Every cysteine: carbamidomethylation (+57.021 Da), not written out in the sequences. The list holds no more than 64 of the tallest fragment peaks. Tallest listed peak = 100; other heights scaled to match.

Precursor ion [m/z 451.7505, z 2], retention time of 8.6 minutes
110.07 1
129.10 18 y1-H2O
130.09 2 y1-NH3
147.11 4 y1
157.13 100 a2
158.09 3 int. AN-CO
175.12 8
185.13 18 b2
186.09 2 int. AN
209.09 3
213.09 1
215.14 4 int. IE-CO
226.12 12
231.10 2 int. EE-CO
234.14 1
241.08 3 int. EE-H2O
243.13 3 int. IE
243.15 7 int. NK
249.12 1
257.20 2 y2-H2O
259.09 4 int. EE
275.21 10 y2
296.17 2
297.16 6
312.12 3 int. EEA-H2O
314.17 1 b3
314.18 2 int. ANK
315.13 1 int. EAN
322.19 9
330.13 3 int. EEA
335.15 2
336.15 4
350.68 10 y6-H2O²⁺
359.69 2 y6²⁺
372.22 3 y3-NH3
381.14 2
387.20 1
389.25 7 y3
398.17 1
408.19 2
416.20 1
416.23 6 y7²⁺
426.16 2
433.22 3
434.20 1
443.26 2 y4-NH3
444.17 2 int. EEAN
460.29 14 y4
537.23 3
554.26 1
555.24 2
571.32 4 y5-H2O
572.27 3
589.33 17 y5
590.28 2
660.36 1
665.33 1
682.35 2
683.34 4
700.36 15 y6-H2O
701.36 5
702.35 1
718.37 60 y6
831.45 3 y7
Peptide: AIEEANKK (prob. 99%)
Molecular formula: C38H67N11O14
Share of listed intensity explained: 79%
Bonds covered: 7 of 7
Protein match: Myocardial zonula adherens protein (MYZAP, P0CAP1)
Location: 277-284
Order not shown by the fragments: none

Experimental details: The sample originates from Homo sapiens. Recorded for this sample: clinical group: histologically normal; time: adult; material: prostate; extract: basic reversed-phase peptide fractionation; method: basic reversed-phase fractionation, LTQ Orbitrap Elite; fraction: 10. The proteins were cleaved with trypsin. For these spectra the fragmentation method was HCD.